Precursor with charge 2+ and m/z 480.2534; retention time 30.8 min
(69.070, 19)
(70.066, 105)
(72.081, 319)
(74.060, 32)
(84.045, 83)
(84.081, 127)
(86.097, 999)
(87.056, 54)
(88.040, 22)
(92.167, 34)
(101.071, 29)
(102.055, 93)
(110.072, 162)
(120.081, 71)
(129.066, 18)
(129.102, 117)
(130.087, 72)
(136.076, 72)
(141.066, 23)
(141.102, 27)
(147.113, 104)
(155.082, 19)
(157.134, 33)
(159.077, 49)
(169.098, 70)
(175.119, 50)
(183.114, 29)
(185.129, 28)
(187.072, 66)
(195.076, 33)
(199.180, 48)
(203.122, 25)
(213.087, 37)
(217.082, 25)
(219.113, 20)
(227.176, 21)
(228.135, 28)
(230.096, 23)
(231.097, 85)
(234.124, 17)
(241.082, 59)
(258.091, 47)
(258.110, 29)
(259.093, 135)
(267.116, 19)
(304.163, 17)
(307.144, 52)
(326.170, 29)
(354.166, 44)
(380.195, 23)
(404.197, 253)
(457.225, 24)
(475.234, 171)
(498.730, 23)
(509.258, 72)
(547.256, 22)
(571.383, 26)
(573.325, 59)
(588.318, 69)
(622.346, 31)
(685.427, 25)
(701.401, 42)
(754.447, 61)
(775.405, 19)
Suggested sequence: EEIIAPC(cam)K (99%)
Elemental formula: C41H70N10O14S
Calculated mass: 958.4794 Da
Precursor mass error: +13.4 ppm
Protein: Rho-associated protein kinase 2 (Rock2, P70336)
Precursor neutral mass: 958.492 Da
Identified fragments:
147.113 → y1
307.144 → y2
404.197 → y3
475.234 → y4
588.318 → y5
701.401 → y6
259.093 → b2
129.102 → y1-H2O
130.087 → y1-NH3
457.225 → y4-H2O
241.082 → b2-H2O
354.166 → b3-H2O
102.055 → a1
231.097 → a2
141.102 → int(AP-CO)
157.134 → int(IA-CO)
169.098 → int(AP)
185.129 → int(IA)
199.180 → int(II-CO)
227.176 → int(II)
230.096 → int(PC(cam)-CO)
258.091 → int(PC(cam))
70.066 → imm P
84.045 → imm E-H2O
84.081 → imm K-NH3
86.097 → imm L/I

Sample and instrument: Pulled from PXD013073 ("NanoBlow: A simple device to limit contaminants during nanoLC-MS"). The sample was prepared from Mus musculus. Sample details: material: brain tryptic digest; dose: 100 ng peptide injected. The protein sample was treated with trypsin for digestion. Fragmentation was carried out by HCD, with Q Exactive as the instrument.